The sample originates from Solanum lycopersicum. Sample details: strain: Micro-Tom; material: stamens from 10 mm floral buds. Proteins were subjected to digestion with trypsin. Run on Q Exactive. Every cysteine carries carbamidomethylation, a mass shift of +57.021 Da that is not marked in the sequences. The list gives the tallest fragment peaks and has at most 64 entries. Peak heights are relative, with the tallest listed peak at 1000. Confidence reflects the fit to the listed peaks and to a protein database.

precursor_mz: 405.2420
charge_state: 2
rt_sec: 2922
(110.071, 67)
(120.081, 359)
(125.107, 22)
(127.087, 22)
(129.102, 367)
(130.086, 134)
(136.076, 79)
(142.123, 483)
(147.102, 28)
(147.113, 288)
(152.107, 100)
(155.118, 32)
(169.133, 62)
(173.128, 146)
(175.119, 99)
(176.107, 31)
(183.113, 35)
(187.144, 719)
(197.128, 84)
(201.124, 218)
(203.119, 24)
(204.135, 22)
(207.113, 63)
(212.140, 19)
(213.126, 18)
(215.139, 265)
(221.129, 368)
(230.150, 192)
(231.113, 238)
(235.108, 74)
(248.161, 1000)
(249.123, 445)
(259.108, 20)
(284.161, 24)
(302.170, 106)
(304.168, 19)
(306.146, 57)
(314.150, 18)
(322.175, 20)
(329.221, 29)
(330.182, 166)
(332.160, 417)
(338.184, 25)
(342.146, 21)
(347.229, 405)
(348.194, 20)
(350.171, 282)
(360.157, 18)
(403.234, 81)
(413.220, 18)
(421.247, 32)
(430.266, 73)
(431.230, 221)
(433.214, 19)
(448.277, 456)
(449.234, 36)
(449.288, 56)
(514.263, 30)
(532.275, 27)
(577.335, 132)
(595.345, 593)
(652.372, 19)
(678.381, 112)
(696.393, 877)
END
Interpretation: ITFTVTK [near certain, 99%]
Mods: none; Formula: C38H64N8O11; Monoisotopic mass: 808.4695 Da; Mass error: -0.0 ppm; Bond coverage: 6 of 6; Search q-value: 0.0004; Precursor neutral mass: 808.469 Da; Order taken from the database: none
Explained peaks:
147.11	y1
248.16	y2
347.23	y3
448.28	y4
595.35	y5
696.39	y6
215.14	b2
129.10	y1-H2O
130.09	y1-NH3
230.15	y2-H2O
329.22	y3-H2O
430.27	y4-H2O
577.34	y5-H2O
678.38	y6-H2O
197.13	b2-H2O
187.14	a2
173.13	internal TV-CO
183.11	internal TV-H2O
201.12	internal TV
221.13	internal TF-CO
231.11	internal TF-H2O
249.12	internal TF
284.16	internal TVT-H2O
302.17	internal TVT
330.18	internal FTV-H2O
332.16	internal TFT-H2O
348.19	internal FTV
350.17	internal TFT
120.08	Imm-F